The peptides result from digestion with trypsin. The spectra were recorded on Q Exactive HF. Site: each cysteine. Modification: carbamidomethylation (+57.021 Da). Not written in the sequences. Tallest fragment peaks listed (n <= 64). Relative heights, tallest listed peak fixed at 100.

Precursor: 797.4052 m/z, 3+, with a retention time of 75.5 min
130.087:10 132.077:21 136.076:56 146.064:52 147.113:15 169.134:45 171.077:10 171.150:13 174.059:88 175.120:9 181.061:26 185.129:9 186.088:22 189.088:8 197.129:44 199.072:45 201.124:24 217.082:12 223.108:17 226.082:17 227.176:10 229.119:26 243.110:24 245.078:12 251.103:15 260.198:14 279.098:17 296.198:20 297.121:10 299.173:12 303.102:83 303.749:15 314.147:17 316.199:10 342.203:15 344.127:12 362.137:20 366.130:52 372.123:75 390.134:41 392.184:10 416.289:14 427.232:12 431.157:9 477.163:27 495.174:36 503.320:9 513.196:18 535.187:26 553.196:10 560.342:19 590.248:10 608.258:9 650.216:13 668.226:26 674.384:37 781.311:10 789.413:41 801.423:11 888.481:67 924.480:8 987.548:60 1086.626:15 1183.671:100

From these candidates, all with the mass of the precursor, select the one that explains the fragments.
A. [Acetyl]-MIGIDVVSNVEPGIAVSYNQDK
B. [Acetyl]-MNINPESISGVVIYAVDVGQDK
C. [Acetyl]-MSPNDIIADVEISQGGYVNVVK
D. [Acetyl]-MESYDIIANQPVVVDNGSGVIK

D. Series b and y, matched ions: 2 for A, 2 for B, 3 for C and 17 for D.

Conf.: 0.99
Annotated peaks:
- y1-NH3, 130.09
- Y immonium, 136.08
- a1, 146.06
- y1, 147.11
- PV-CO internal, 169.13
- b1, 174.06
- IA internal, 185.13
- AN internal, 186.09
- ES-CO internal, 189.09
- PV internal, 197.13
- ES-H2O internal, 199.07
- DI-CO internal, 201.12
- ES internal, 217.08
- SY-CO internal, 223.11
- II internal, 227.18
- DI internal, 229.12
- NQ internal, 243.11
- SY internal, 251.10
- y2, 260.20
- YD internal, 279.10
- PVV internal, 296.20
- IAN internal, 299.17
- b2, 303.10
- ANQ internal, 314.15
- DII internal, 342.20
- a3, 362.14
- SYD internal, 366.13
- b3-H2O, 372.12
- b3, 390.13
- YDI internal, 392.18
- y4, 416.29
- IANQ internal, 427.23
- ESYD internal, 495.17
- y5, 503.32
- b4-H2O, 535.19
- b4, 553.20
- y6, 560.34
- b5-H2O, 650.22
- b5, 668.23
- y7, 674.38
- b6, 781.31
- y8, 789.41
- y9, 888.48
- y10, 987.55
- y11, 1086.63
- y12, 1183.67